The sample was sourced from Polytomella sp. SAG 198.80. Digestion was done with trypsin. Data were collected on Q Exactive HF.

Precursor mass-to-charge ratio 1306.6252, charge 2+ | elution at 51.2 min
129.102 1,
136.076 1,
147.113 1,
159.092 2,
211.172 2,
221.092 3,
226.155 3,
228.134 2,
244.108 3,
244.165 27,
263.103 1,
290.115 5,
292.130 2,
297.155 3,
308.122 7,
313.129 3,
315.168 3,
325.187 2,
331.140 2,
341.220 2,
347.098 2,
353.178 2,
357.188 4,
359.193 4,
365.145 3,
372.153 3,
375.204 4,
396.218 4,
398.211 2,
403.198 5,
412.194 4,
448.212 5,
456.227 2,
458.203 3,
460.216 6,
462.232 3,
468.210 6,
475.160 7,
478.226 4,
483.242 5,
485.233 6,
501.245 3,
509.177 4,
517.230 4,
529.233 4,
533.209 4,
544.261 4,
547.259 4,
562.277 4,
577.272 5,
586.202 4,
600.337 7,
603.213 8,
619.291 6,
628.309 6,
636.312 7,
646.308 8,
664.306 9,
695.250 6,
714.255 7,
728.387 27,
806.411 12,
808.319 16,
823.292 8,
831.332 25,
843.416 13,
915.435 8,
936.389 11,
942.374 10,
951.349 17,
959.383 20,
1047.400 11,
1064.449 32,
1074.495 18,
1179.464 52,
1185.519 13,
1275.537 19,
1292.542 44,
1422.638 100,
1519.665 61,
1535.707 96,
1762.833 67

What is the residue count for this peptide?
The peptide has 24 residues.

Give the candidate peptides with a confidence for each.
YGSIGWSVGAVLGYQC(cam)ADQQLDPK - confident

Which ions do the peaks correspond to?
129.102	y1-H2O
136.076	imm(Y)
147.113	y1
159.092	imm(W)
221.092	b2
226.155	y2-H2O
228.134	int VGA
244.108	int GW
244.165	y2
290.115	b3-H2O
292.130	int YQ
308.122	b3
313.129	int GWS-H2O
315.168	int GSIG
331.140	int GWS
341.220	int GAVL
347.098	int C(cam)AD
359.193	y3
372.153	int DQQ
403.198	b4-H2O
460.216	b5-H2O
462.232	int LGYQ
475.160	int QC(cam)AD
478.226	b5
485.233	int DQQL
509.177	int GYQC(cam)
600.337	y5
636.312	a6
646.308	b6-H2O
664.306	b6
728.387	y6
843.416	y7
1074.495	y9
1185.519	y10-NH3
1422.638	y12
1535.707	y13
1762.833	y16